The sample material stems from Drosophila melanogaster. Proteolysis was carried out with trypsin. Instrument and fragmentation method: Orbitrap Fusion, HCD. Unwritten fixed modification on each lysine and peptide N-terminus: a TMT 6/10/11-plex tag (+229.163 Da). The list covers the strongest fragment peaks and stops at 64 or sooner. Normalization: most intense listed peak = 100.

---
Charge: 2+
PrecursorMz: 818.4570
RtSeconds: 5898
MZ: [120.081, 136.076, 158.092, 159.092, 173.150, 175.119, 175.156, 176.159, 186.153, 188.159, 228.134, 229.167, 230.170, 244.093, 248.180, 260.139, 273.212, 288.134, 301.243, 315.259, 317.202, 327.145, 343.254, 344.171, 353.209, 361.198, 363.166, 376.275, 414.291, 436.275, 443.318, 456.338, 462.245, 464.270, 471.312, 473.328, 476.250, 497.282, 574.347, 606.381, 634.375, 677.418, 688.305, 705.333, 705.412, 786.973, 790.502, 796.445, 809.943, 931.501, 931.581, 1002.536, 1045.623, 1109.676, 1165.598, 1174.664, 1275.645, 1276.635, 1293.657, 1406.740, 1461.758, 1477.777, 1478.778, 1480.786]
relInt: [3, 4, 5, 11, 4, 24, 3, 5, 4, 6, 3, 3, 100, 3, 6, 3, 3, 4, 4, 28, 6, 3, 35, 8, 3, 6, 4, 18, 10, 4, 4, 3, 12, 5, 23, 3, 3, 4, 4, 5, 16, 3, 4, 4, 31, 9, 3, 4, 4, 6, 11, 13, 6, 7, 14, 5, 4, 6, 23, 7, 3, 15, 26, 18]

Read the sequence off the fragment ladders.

In neutral form, the 2+ precursor at m/z 818.4570 has a mass of 1634.899 Da.

We read the y series from the C-terminus, starting from water plus a proton (19.018):
y1 175.119: +156.101 = R
y2 361.198: +186.079 = W
y3 462.245: +101.047 = T
y5 705.333: +243.088 = a gap that may be D + Q, or E + N, or G + W (this step gives no order)
y7 931.501: +226.168 = a gap consistent with L/I + L/I
y8 1002.536: +71.035 = A
y9 1165.598: +163.062 = Y
y10 1293.657: +128.059 = Q
From the end of the y ladder to the whole peptide (MH+): 342.25 = L/I with the terminal +229.16

Stepping through the b ions from the N-terminus, beginning from a proton (1.007):
b1 343.254: +342.247 = L/I with the terminal +229.16
b2 471.312: +128.058 = Q
b3 634.375: +163.063 = Y
b4 705.412: +71.037 = A
b6 931.581: +226.169 = a gap consistent with L/I + L/I
b7 1045.623: +114.042 = N
b8 1174.664: +129.041 = E
Interval from the last b ion to the full peptide (MH+ less H2O): 443.23 = residues left unassigned

Putting the steps together: LQYA[226.169]NETWR. This is not a full sequence. Mass does not tell L from I, so L stands for either.

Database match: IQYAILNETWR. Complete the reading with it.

Gap 226.169 -> IL (226.168)
Whole peptide: calculated 1634.898 Da, measured 1634.899.

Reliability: 99%
Peaks accounted for: imm. Y 136.076, y1-NH3 158.092, imm. W 159.092, y1 175.119, internal-LN 228.134, intact tag 230.170, internal-NE 244.093, internal-TW-CO 260.139, internal-TW 288.134, a1 315.259, b1 343.254, y2-NH3 344.171, y2 361.198, internal-QYA 363.166, a2 443.318, y3 462.245, b2 471.312, internal-QYAI 476.250, a3 606.381, b3 634.375, a4 677.418, y5-NH3 688.305, y5 705.333, b4 705.412, precursor-NH3²⁺ 809.943, y7 931.501, b6 931.581, y8 1002.536, b7 1045.623, y9 1165.598, b8 1174.664, y10-H2O 1275.645, y10-NH3 1276.635, y10 1293.657